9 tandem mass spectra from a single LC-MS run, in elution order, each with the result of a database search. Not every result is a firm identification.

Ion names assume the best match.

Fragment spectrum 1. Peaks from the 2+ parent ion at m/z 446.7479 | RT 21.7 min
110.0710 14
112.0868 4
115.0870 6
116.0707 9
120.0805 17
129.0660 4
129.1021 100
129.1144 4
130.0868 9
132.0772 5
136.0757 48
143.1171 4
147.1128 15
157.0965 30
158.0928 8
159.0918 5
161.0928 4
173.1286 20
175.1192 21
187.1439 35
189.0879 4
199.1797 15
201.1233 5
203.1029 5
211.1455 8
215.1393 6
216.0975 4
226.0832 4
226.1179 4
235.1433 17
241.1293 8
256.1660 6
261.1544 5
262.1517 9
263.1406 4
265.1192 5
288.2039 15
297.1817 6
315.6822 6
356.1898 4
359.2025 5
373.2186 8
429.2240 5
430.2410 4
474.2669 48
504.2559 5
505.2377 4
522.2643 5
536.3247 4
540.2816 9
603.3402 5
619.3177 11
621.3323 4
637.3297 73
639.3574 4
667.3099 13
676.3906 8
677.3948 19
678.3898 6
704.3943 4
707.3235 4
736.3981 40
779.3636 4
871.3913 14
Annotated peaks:
116.0707 → y1
373.2186 → y3
474.2669 → y4
637.3297 → y5
736.3981 → y6
157.0965 → b2
256.1660 → b3
356.1898 → y3-NH3
619.3177 → y5-H2O
129.1021 → a2
203.1029 → int TT
235.1433 → int VY-CO
263.1406 → int VY
265.1192 → int YT
359.2025 → int TTR
522.2643 → int YTTR
112.0868 → immonium R-NH3
129.1144 → immonium R
136.0757 → immonium Y
Possible peptides: {"GVVYTTRP": "99%"}
Taxon: Homo sapiens
Precursor neutral mass: 891.481 Da

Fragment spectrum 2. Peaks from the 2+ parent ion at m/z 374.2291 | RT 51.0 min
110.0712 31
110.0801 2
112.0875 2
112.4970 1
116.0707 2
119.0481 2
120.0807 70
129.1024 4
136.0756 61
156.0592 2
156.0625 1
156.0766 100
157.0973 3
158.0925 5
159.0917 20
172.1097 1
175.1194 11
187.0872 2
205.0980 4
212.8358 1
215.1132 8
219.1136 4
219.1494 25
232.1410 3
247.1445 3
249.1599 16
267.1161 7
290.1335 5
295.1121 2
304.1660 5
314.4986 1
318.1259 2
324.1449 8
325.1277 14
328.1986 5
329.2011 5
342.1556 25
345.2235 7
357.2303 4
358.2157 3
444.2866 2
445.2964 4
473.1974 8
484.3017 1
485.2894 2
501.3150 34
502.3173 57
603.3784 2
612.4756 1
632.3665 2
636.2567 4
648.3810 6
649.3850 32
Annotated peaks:
175.1194 → y1
232.1410 → y2
345.2235 → y3
501.3150 → y5
648.3810 → y6
247.1445 → b2
304.1660 → b3
158.0925 → y1-NH3
215.1132 → y2-NH3
328.1986 → y3-NH3
219.1494 → a2
112.0875 → immonium R-NH3
120.0807 → immonium F
Possible peptides: {"VFGVLGR": "99%"}
Taxon: Homo sapiens
Precursor neutral mass: 746.444 Da

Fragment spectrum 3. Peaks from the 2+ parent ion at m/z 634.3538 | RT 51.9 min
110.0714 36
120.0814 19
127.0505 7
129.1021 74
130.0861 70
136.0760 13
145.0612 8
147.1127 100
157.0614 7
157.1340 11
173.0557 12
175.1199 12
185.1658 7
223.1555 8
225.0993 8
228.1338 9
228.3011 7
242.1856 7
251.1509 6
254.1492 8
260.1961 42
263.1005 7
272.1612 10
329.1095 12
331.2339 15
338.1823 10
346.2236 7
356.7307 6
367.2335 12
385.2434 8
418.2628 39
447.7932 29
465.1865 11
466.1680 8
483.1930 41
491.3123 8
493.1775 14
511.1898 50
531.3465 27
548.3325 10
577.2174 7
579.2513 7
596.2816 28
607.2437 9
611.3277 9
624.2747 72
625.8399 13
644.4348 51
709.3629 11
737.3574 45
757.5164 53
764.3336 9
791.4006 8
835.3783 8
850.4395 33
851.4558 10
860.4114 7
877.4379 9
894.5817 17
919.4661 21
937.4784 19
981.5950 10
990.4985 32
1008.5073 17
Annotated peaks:
147.1127 → y1
260.1961 → y2
331.2339 → y3
418.2628 → y4
531.3465 → y5
644.4348 → y6
757.5164 → y7
894.5817 → y8
447.7932 → y8++
981.5950 → y9
491.3123 → y9++
548.3325 → y10++
173.0557 → b2
511.1898 → b5
624.2747 → b6
737.3574 → b7
850.4395 → b8
937.4784 → b9
1008.5073 → b10
129.1021 → y1-H2O
130.0861 → y1-NH3
242.1856 → y2-H2O
493.1775 → b5-H2O
607.2437 → b6-NH3
919.4661 → b9-H2O
990.4985 → b10-H2O
145.0612 → a2
483.1930 → a5
596.2816 → a6
709.3629 → a7
625.8399 → precursor-NH3++
223.1555 → int HI-CO
225.0993 → int SH
251.1509 → int HI
254.1492 → int LSA-H2O
272.1612 → int LSA
338.1823 → int SHI
385.2434 → int LLSA
110.0714 → immonium H
Possible peptides: {"GN[Deamidated]NSHILLSALK": "98%"}
Taxon: Homo sapiens
Precursor neutral mass: 1266.693 Da

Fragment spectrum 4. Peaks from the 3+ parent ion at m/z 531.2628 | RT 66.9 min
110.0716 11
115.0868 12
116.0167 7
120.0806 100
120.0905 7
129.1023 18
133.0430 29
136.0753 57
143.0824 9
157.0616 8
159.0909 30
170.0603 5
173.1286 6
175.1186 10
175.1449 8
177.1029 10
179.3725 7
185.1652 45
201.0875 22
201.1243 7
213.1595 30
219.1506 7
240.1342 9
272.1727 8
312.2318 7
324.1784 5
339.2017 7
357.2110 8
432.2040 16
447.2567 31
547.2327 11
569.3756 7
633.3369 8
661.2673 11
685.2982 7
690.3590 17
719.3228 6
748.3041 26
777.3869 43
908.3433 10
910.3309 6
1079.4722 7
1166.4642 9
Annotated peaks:
175.1186 → y1
272.1727 → y2
432.2040 → y3
547.2327 → y4
661.2673 → y5
748.3041 → y6
908.3433 → y7
213.1595 → b2
312.2318 → b3
569.3756 → b6
185.1652 → a2
133.0430 → immonium C(cam)
Possible peptides: {"VIVLSGLC[Carbamidomethyl]SNDC[Carbamidomethyl]PR as its M+2 isotope": "90%"}
Taxon: Homo sapiens
Precursor neutral mass: 1590.767 Da (M+2 peak)

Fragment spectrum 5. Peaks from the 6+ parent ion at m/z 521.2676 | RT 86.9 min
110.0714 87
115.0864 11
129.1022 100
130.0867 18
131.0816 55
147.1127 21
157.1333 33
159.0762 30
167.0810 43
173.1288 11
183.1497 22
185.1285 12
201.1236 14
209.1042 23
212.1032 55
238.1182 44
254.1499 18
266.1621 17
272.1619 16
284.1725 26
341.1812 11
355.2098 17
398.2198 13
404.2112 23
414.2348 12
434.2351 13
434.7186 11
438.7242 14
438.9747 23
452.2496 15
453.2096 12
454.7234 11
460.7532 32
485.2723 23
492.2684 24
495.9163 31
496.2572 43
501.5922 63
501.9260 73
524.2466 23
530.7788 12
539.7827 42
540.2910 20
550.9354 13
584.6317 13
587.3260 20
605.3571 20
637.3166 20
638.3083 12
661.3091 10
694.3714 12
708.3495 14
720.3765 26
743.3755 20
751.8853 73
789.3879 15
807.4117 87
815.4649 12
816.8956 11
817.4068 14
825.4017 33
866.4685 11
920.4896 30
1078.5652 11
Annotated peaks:
147.1127 → y1
284.1725 → y2
355.2098 → y3
492.2684 → y4
605.3571 → y5
720.3765 → y6
807.4117 → y7
404.2112 → y7++
920.4896 → y8
460.7532 → y8++
1078.5652 → y10
539.7827 → y10++
414.2348 → b4
485.2723 → b5
398.2198 → b8++
866.4685 → b9
587.3260 → b12++
694.3714 → b14++
751.8853 → b15++
501.5922 → b15+++
825.4017 → b16++
129.1022 → y1-H2O
130.0867 → y1-NH3
266.1621 → y2-H2O
530.7788 → y10-H2O++
743.3755 → b15-NH3++
816.8956 → b16-NH3++
131.0816 → int SA-CO
157.1333 → int AL-CO
159.0762 → int SA
173.1288 → int LS-CO
185.1285 → int AL
201.1236 → int LS
209.1042 → int AH
212.1032 → int PN
254.1499 → int ALS-H2O
272.1619 → int ALS
453.2096 → int SDLH
110.0714 → immonium H
501.9260 → b15+++ M+1
Possible peptides: {"KVADALT[Dehydrated]NAVAHVDDM[Oxidation]PNALSALSDLHAHK": "75%", "KVADALT[Dehydrated]NAVAHVDDMP[Oxidation]NALSALSDLHAHK": "5%"}
These differ only in where the modification sits.
Taxon: Homo sapiens
Precursor neutral mass: 3121.562 Da

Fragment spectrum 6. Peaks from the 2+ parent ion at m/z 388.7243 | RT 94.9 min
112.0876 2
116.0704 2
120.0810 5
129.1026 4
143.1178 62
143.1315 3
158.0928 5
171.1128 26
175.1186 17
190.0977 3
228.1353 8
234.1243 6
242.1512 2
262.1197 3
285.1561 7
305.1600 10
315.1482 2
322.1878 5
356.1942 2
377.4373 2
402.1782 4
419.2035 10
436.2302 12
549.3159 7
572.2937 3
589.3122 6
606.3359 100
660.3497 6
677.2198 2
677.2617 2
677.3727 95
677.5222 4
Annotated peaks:
175.1186 → y1
322.1878 → y2
436.2302 → y3
549.3159 → y4
606.3359 → y5
677.3727 → y6
171.1128 → b2
228.1353 → b3
158.0928 → y1-NH3
305.1600 → y2-NH3
419.2035 → y3-NH3
589.3122 → y5-NH3
660.3497 → y6-NH3
143.1178 → a2
234.1243 → int NF-CO
242.1512 → int AGL
262.1197 → int NF
285.1561 → int GLN
356.1942 → int AGLN
112.0876 → immonium R-NH3
120.0810 → immonium F
Possible peptides: {"VAGLNFR": "99%"}
Taxon: Homo sapiens
Precursor neutral mass: 775.434 Da

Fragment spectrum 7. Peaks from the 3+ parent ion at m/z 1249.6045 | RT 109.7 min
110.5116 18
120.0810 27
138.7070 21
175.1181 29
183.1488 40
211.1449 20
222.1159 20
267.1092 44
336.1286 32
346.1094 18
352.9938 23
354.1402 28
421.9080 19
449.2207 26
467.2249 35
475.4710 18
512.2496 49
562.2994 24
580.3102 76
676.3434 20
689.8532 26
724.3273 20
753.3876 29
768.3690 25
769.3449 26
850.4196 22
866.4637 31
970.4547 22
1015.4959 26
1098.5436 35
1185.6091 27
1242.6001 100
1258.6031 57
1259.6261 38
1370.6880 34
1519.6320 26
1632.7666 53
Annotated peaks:
175.1181 → y1
753.3876 → y6
866.4637 → y7
1098.5436 → y9
1185.6091 → y10
1242.6001 → y11
1370.6880 → y12
1632.7666 → y14
267.1092 → b2
354.1402 → b3
467.2249 → b4
580.3102 → b5
336.1286 → b3-H2O
449.2207 → b4-H2O
562.2994 → b5-H2O
689.8532 → b13-H2O++
850.4196 → b16-H2O++
183.1488 → int PL-CO
211.1449 → int PL
512.2496 → int PLWD
120.0810 → immonium F
Possible peptides: {"EHSLIKPYQGVGSSSM[Oxidation]PLWDFQGSTMLTSQYVR as its M+1 isotope": "70%", "EHSLIKPYQGVGSSSMPLW[Oxidation]DFQGSTMLTSQYVR as its M+1 isotope": "10%", "EHSLIKP[Oxidation]YQGVGSSSMPLWDFQGSTMLTSQYVR as its M+1 isotope": "5%", "EHSLIKPYQGVGSSSMP[Oxidation]LWDFQGSTMLTSQYVR as its M+1 isotope": "5%"}
These differ only in where the modification sits.
Taxon: Homo sapiens
Precursor neutral mass: 3745.792 Da (M+1 peak)

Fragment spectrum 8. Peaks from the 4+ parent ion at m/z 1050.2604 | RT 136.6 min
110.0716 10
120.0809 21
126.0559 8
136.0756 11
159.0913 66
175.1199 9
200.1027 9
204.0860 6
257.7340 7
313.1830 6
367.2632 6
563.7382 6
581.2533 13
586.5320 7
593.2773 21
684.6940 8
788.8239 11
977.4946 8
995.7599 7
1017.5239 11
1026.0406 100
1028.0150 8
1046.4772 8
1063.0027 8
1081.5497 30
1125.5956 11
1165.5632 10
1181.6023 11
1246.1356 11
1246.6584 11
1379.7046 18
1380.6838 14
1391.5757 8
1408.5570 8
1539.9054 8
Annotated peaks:
175.1199 → y1
1165.5632 → y9
1379.7046 → y11
977.4946 → y16++
1026.0406 → y17++
1125.5956 → y19++
1246.1356 → y21++
593.2773 → b5
1046.4772 → b9
1408.5570 → b12
1017.5239 → y17-NH3++
1081.5497 → y18-NH3++
200.1027 → int QA
110.0716 → immonium H
120.0809 → immonium F
136.0756 → immonium Y
159.0913 → immonium W
Possible peptides: {"FPANYPNNQN[Deamidated]C[Carbamidomethyl]SWIIQAQPPLNHITLSFTHFELER": "30%", "FPANYPNNQNC[Carbamidomethyl]SWIIQ[Deamidated]AQPPLNHITLSFTHFELER": "25%", "FPANYPNN[Deamidated]QNC[Carbamidomethyl]SWIIQAQPPLNHITLSFTHFELER": "10%", "FPANYPN[Deamidated]NQNC[Carbamidomethyl]SWIIQAQPPLNHITLSFTHFELER": "10%"}
Taxon: Homo sapiens
Precursor neutral mass: 4197.012 Da

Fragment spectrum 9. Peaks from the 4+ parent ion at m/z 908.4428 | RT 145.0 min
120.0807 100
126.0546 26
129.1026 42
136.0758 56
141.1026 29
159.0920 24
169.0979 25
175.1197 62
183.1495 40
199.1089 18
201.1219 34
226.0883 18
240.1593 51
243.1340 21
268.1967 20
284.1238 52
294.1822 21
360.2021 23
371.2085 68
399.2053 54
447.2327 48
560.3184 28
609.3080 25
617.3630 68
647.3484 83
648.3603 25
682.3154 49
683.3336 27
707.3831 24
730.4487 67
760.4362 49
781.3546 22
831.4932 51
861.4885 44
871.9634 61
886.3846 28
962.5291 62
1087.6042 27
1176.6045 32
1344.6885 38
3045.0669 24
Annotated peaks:
175.1197 → y1
360.2021 → y3
447.2327 → y4
560.3184 → y5
647.3484 → y6
760.4362 → y7
861.4885 → y8
962.5291 → y9
871.9634 → y17++
609.3080 → b5
886.3846 → b15-H2O++
141.1026 → int PA-CO
169.0979 → int PA
243.1340 → int LE
284.1238 → int PAN[Deamidated]
294.1822 → int VPP
399.2053 → int PPGF
120.0807 → immonium F
136.0758 → immonium Y
Possible peptides: {"YGFQIADC[Carbamidomethyl]AYRDLESVPPGFPAN[Deamidated]VTTLSLSANR": "75%"}
Precursor neutral mass: 3629.742 Da

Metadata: The sample derives from Homo sapiens. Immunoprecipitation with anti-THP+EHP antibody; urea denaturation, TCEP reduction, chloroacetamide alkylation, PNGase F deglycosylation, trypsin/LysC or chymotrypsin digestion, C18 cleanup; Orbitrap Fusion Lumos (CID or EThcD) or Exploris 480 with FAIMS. Experimental condition: material: urine; method: Orbitrap Exploris 480, FAIMS 3 compensation voltages, 180 min gradient. enzyme=trypsin. MS/MS fragmentation: HCD.